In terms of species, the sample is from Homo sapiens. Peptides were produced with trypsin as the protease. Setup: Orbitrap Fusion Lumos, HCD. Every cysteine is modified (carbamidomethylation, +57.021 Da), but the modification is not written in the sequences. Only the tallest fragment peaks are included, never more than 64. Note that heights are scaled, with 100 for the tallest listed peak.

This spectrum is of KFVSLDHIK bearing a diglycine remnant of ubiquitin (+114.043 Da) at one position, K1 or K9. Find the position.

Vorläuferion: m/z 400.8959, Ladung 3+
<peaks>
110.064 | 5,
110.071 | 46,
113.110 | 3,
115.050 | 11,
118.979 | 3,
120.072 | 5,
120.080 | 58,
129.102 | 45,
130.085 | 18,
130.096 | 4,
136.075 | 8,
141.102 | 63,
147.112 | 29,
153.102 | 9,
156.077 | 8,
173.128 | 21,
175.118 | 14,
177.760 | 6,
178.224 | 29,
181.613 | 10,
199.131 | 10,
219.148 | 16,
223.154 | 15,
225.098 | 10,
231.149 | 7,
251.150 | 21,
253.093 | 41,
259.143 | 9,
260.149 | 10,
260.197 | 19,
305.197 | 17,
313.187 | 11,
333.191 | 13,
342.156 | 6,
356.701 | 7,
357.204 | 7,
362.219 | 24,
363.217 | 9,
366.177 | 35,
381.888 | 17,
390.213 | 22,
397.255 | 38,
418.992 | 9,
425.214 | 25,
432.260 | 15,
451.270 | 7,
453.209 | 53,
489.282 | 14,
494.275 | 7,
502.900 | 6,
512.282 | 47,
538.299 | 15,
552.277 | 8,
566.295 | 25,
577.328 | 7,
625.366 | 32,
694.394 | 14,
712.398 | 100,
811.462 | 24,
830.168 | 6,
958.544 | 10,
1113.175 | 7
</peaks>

The peptide is K[GG]FVSLDHIK; the site is K1. Ion evidence (y3 at 397.255, y4 at 512.282 and y6 at 712.398) fits K1, not K9.

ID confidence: high, 99%
Fragment matches: 147.112: y1 | 260.197: y2 | 397.255: y3 | 199.131: y3++ | 512.282: y4 | 625.366: y5 | 313.187: y5++ | 712.398: y6 | 356.701: y6++ | 811.462: y7 | 390.213: b2 | 489.282: b3 | 129.102: y1-H2O | 130.085: y1-NH3 | 494.275: y4-H2O | 694.394: y6-H2O | 362.219: a2 | 223.154: internal HI-CO | 225.098: internal DH-CO | 251.150: internal HI | 253.093: internal DH | 366.177: internal LDH | 453.209: internal SLDH | 110.071: H immonium | 120.080: F immonium